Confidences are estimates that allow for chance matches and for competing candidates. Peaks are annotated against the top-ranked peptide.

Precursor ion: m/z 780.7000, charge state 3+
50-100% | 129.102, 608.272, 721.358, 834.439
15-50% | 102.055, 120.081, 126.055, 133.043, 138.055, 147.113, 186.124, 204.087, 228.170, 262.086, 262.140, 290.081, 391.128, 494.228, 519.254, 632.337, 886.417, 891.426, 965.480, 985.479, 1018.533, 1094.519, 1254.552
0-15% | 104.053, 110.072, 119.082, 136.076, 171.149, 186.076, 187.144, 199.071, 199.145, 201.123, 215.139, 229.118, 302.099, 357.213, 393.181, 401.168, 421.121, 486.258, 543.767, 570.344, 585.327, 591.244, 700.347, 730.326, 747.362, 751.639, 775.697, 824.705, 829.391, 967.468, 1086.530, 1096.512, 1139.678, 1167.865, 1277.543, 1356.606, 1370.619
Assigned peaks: y1 +K = 147.113; y2 +D = 262.140; y3 +M = 393.181; y4 +T = 494.228; y5 +N = 608.272; y6 +L = 721.358; y7 +L = 834.439; y8 +M = 965.480; y9 +E = 1094.519; y10 +C(cam) = 1254.552; b2 +VK = 228.170; b3 +E = 357.213; b4 +E = 486.258; b5 +V = 585.327; b6 +D = 700.347; b7 +E = 829.391; b8 +G = 886.417; b9 +V = 985.479; b10 +T = 1086.530; b10(2+) = 543.767; y1-18 = 129.102; y5-17 = 591.244; b9-18 = 967.468; internal VT = 201.123; internal EV = 229.118; internal TC(cam) = 262.086; internal C(cam)E = 290.081; internal DEG = 302.099; internal TC(cam)E = 391.128; internal VDEG = 401.168; internal C(cam)EM = 421.121; imm E = 102.055; imm M = 104.053; imm C(cam) = 133.043
Best match: VKEEVDEGVTC(cam)EMLLNTMDK, confident
Chemical formula: C96H162N24O37S3
Theoretical neutral mass: 2339.0695 Da
Error: +3.7 ppm
Intensity explained: 67%
Bonds covered: 18 of 19
From protein: Transcriptional repressor CTCFL (CTCFL, Q8NI51)
Organism: Homo sapiens
Measured neutral mass: 2339.078 Da

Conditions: The biological material was derived from Homo sapiens. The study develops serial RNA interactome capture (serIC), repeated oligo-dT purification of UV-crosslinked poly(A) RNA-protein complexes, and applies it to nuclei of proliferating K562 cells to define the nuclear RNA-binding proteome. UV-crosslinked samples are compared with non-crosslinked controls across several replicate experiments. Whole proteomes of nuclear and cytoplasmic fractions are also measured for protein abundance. Experimental condition: strain: K562; material: cytoplasmic fraction; extract: total protein; method: nanoLC-MS/MS Q Exactive Plus, data-dependent. The enzyme used for digestion was trypsin. Precursors were fragmented using HCD.